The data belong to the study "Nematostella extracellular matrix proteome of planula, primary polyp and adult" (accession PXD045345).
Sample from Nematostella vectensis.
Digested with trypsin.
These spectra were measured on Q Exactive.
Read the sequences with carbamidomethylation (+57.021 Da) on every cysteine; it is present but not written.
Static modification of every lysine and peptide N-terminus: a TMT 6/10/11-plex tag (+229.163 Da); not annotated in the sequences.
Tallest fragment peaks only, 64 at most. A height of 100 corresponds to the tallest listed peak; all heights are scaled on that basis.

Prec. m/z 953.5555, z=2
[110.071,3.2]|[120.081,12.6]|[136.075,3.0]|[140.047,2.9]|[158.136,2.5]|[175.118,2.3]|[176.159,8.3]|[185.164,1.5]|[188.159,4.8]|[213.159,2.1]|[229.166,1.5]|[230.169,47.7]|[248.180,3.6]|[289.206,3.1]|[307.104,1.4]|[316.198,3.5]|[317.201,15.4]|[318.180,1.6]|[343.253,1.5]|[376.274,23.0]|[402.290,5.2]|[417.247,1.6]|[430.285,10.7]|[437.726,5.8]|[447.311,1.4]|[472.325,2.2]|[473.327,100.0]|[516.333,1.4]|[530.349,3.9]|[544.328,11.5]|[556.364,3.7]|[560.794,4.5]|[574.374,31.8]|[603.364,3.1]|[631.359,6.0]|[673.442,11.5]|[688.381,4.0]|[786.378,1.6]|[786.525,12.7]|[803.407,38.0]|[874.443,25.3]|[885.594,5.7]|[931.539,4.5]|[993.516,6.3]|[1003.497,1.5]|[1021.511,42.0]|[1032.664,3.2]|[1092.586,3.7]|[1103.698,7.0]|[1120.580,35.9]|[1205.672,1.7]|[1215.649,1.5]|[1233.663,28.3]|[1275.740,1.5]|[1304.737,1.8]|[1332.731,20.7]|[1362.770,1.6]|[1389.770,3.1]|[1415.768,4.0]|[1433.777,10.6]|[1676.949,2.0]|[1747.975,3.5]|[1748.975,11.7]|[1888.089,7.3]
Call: SLNSGDAFVLVTPK
Chance of being right: 0.99
PTMs: only the fixed ones
Molecular formula: C81[13C]8H146N18[15N]2O25
Monoisotopic mass: 1905.0977 Da
Explained intensity: 86%
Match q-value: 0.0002
Precursor neutral mass: 1905.096 Da
Ions assigned: {"y2": 473.33, "tag ion": 230.17, "b8": 1021.51, "b6": 803.41, "b9": 1120.58, "y3": 574.37, "b10": 1233.66, "b7": 874.44, "y1": 376.27, "b11": 1332.73, "b1": 317.20, "y5": 786.53, "F immonium": 120.08, "y4": 673.44, "b3": 544.33, "b2": 430.29, "b12": 1433.78, "y8": 1103.70, "a8": 993.52, "b4": 631.36, "y6": 885.59, "a2": 402.29, "b12-H2O": 1415.77, "b5": 688.38, "y3-H2O": 556.36, "a9": 1092.59, "y7": 1032.66, "a1": 289.21, "a4": 603.36, "internal VL": 213.16, "a11": 1304.74, "a10": 1205.67, "internal AFV": 318.18, "b6-NH3": 786.38, "y11": 1362.77, "internal VL-CO": 185.16, "y10": 1275.74, "b8-H2O": 1003.50, "b10-H2O": 1215.65, "a3": 516.33}